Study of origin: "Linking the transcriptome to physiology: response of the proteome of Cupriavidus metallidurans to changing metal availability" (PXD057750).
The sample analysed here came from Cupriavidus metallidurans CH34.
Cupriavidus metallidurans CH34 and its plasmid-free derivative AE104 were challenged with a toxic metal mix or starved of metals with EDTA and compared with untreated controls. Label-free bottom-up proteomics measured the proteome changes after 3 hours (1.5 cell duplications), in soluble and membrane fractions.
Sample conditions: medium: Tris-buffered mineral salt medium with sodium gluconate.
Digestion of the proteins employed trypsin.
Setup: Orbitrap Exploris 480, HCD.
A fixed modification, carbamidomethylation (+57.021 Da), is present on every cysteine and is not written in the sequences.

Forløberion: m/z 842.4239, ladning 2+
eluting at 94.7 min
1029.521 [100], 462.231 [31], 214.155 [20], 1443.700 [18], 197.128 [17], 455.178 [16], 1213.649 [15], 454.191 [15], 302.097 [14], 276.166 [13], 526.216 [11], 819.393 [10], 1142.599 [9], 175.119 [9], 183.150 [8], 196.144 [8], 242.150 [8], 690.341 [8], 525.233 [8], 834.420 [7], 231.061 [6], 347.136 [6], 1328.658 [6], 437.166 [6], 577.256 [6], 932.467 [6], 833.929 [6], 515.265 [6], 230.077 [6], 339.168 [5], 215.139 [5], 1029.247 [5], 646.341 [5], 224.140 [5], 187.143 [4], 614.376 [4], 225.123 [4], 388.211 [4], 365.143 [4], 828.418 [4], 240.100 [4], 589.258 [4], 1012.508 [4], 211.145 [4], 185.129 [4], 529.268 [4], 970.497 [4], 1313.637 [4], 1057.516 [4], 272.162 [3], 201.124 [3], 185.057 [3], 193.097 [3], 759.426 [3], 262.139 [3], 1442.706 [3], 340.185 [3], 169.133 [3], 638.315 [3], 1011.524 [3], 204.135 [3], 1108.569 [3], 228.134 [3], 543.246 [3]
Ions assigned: 175.119 y1, 276.166 y2, 462.231 y4, 577.256 y5, 690.341 y6, 819.393 y7, 932.467 y8, 1029.521 y9, 515.265 y9++, 1142.599 y10, 1213.649 y11, 1328.658 y12, 1442.706 y13, 242.150 b2, 224.140 b2-H2O, 225.123 b2-NH3, 339.168 b3-NH3, 454.191 b4-NH3, 525.233 b5-NH3, 638.315 b6-NH3, 214.155 a2, 183.150 int LP-CO, 185.129 int AL, 211.145 int LP, 228.134 int LN, 230.077 int ND, 302.097 int DGE, 340.185 int PIE
Proposed peptides:
#1 QLNDALPIEIDGETR, 90%
Modified residues: none; Molecular formula: C71H118N20O27; Theoretical neutral mass: 1682.8475 Da; Backbone bonds with an ion: 12 of 14; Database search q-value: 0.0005; Source protein: Uncharacterized protein (Rmet_4753, Q1LE11); Organism: Cupriavidus metallidurans; Measured neutral mass: 1682.833 Da; Order not fixed by the main ion series: Q1-L2, G12-E13